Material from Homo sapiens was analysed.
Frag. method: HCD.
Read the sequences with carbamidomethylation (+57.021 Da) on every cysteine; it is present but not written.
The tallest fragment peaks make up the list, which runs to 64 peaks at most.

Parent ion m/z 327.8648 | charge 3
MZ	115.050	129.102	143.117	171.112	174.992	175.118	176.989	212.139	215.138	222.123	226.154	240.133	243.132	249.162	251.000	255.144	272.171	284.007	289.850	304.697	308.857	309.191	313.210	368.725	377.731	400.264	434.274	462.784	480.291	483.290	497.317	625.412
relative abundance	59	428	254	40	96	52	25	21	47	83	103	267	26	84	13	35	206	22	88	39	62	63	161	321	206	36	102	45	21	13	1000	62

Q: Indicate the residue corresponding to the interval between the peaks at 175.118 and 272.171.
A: It works out to 97.053, which fits proline (P) (residue mass 97.053).

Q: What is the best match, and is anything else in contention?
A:
#1 GGLEKPKPR [0.99]

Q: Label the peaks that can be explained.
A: [(115.050, "b2"), (143.117, "GL-CO internal"), (171.112, "GL internal"), (175.118, "y1"), (215.138, "LE-CO internal"), (226.154, "KP internal"), (243.132, "LE internal"), (249.162, "y4++"), (255.144, "y2-NH3"), (272.171, "y2"), (289.850, "y7+++"), (304.697, "y5-NH3++"), (308.857, "y8+++"), (309.191, "y8+++ iso1"), (313.210, "y5++"), (368.725, "y6-H2O++"), (377.731, "y6++"), (400.264, "y3"), (434.274, "y7++"), (462.784, "y8++"), (480.291, "y4-NH3"), (483.290, "EKPK internal"), (497.317, "y4"), (625.412, "y5")]